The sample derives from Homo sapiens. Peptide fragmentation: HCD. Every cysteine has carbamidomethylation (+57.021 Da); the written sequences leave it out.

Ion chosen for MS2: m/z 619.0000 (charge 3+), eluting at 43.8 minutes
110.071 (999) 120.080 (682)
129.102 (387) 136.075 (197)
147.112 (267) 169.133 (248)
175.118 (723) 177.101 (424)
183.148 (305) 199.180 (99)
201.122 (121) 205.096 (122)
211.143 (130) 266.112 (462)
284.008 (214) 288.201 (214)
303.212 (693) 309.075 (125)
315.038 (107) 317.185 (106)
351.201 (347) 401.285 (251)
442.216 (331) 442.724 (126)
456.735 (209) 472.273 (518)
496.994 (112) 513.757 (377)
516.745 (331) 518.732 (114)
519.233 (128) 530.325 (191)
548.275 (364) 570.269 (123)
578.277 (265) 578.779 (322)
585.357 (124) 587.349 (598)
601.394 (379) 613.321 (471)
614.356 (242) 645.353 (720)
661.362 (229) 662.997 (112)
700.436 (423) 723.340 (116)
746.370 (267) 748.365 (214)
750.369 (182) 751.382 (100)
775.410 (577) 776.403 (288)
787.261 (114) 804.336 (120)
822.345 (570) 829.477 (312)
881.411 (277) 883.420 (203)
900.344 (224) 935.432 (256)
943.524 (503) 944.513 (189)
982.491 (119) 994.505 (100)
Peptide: RLYDLNHNEIGELIR, probable
Formula: C81H131N25O25 | Calculated mass: 1853.9748 Da | Precursor error: +1.8 ppm | Backbone bonds with an ion: 11 of 14 | Protein match: U5 small nuclear ribonucleoprotein 200 kDa helicase (SNRNP200, O75643) | Observed mass: 1853.978 Da | Residues the ladder does not order: R1-D4
Fragment ions: 110.07 = immonium H | 175.12 = y1 | 645.35 = y11-H2O²⁺ | 587.35 = y5 | 775.41 = b6 | 943.52 = y8 | 613.32 = precursor-NH3³⁺ | 700.44 = y6 | 513.76 = b8²⁺ | 548.28 = b4 | 578.78 = b9²⁺ M+1 | 829.48 = y7 | 578.28 = b9²⁺ | 401.29 = y3 | 661.36 = b5 | 288.20 = y2 | 456.74 = b7²⁺ | 136.08 = immonium Y | 530.33 = y4